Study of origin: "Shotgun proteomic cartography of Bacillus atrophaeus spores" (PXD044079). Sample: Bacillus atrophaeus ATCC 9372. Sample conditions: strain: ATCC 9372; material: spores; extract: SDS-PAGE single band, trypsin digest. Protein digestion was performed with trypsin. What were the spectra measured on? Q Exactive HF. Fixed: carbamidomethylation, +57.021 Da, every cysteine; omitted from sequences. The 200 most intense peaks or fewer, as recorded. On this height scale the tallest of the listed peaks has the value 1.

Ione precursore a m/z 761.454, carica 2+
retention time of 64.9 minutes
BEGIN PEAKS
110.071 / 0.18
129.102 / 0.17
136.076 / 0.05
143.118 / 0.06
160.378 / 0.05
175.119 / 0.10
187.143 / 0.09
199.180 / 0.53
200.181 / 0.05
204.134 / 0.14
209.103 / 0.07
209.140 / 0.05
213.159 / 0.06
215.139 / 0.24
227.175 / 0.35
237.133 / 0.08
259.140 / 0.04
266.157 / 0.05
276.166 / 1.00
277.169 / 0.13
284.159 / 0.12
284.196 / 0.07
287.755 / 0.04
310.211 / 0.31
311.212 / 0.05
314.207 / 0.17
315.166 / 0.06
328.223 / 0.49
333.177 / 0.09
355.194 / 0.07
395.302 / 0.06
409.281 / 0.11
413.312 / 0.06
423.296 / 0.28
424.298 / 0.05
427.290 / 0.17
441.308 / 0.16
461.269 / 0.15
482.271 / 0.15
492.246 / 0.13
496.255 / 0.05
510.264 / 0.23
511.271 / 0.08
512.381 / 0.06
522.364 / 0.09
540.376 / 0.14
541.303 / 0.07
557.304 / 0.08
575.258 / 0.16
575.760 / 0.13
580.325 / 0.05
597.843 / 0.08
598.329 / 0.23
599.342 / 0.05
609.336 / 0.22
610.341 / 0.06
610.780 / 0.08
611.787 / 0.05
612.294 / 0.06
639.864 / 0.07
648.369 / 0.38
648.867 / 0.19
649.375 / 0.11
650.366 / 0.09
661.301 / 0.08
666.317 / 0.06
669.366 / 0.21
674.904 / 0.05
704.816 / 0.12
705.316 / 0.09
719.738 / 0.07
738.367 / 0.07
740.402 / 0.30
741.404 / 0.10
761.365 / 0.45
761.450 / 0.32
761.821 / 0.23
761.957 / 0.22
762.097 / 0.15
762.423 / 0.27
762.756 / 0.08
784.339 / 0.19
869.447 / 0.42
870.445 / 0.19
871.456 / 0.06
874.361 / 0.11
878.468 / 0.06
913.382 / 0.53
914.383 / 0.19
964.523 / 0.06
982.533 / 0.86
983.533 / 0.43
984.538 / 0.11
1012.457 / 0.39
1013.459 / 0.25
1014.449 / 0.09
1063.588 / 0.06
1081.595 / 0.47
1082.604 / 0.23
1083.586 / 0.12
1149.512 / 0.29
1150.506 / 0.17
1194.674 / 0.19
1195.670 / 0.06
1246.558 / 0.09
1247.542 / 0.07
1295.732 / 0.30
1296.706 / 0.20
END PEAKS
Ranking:
  LITLVIEAAHKEGK (0.99)
Calculated monoisotopic mass: 1520.8926 Da; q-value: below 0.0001; Observed mass: 1520.893 Da
Peaks accounted for: 110.07 imm. H | 129.10 y1-H2O | 187.14 int. IT-CO | 199.18 a2 | 200.18 a2 isotope | 204.13 y2 | 209.10 int. AH | 213.16 int. LV | 215.14 int. IT | 227.18 b2 | 310.21 b3-H2O | 311.21 b3-H2O isotope | 314.21 int. TLV | 315.17 y3-H2O | 328.22 b3 | 333.18 y3 | 413.31 a4 | 423.30 b4-H2O | 424.30 b4-H2O isotope | 427.29 int. ITLV | 441.31 b4 | 461.27 y4 | 512.38 a5 | 522.36 b5-H2O | 540.38 b5 | 541.30 y10 2+ | 580.33 y5-H2O | 597.84 y11 2+ | 598.33 y5 | 648.37 y12 2+ | 648.87 y12 2+ isotope | 669.37 y6 | 740.40 y7 | 741.40 y7 isotope | 761.45 precursor 2+ | 761.96 precursor 2+ isotope | 869.45 y8 | 870.45 y8 isotope | 871.46 y8 2nd isotope | 964.52 y9-H2O | 982.53 y9 | 983.53 y9 isotope | 984.54 y9 2nd isotope | 1063.59 y10-H2O | 1081.60 y10 | 1082.60 y10 isotope | 1194.67 y11 | 1195.67 y11 isotope | 1295.73 y12